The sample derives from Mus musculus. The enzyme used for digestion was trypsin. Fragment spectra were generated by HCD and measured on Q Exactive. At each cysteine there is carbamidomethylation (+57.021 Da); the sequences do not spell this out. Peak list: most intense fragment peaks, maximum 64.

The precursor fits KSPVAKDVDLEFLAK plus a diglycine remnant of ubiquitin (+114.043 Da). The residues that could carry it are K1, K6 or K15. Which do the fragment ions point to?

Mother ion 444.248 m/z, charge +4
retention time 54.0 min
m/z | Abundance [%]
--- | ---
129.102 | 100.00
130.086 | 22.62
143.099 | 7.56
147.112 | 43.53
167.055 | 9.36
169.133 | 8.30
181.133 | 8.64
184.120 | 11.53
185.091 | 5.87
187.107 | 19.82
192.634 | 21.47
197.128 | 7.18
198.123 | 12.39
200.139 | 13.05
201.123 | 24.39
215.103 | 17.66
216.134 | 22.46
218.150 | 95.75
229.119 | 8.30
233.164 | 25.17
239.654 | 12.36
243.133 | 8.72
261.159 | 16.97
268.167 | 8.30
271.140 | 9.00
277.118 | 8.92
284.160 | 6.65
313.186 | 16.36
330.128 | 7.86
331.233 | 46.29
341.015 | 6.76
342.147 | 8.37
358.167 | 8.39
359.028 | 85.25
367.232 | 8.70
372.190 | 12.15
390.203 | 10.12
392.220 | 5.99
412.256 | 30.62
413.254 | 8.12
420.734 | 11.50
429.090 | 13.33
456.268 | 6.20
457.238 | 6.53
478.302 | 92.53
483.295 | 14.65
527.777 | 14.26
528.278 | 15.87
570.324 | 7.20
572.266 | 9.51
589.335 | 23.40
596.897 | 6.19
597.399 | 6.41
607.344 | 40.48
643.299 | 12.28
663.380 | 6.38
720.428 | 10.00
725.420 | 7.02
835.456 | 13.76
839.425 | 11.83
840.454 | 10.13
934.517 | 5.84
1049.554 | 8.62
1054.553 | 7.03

With the modification at K6, the peptide reads KSPVAK(gg)DVDLEFLAK. The signal assigned to b2 at 216.134, b3 at 313.186 and b4 at 412.256 is compatible with K6 and not with K1. It is K6, and not K15, that fits y2 at 218.150, y3 at 331.233 and y4 at 478.302.

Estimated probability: 99%
Annotated peaks: 129.102 y1-H2O, 130.086 y1-NH3, 147.112 y1, 169.133 internal-PV-CO, 185.091 internal-SP, 187.107 internal-DV-CO, 197.128 internal-PV, 198.123 b2-H2O, 200.139 y2-H2O, 201.123 y2-NH3, 215.103 internal-DV, 216.134 b2, 218.150 y2, 229.119 internal-DL, 233.164 internal-FL-CO, 239.654 y4²⁺, 243.133 internal-LE, 261.159 internal-FL, 268.167 internal-PVA, 277.118 internal-EF, 284.160 internal-SPV, 313.186 b3, 330.128 internal-DVD, 331.233 y3, 372.190 internal-LEF-H2O, 390.203 internal-LEF, 412.256 b4, 420.734 b7²⁺, 457.238 internal-K(gg)DV, 478.302 y4, 483.295 b5, 527.777 b9²⁺, 528.278 internal-VAK(gg)D, 572.266 internal-K(gg)DVD, 589.335 y5-H2O, 607.344 y5, 720.428 y6, 725.420 b6, 835.456 y7, 840.454 b7, 934.517 y8, 1049.554 y9, 1054.553 b9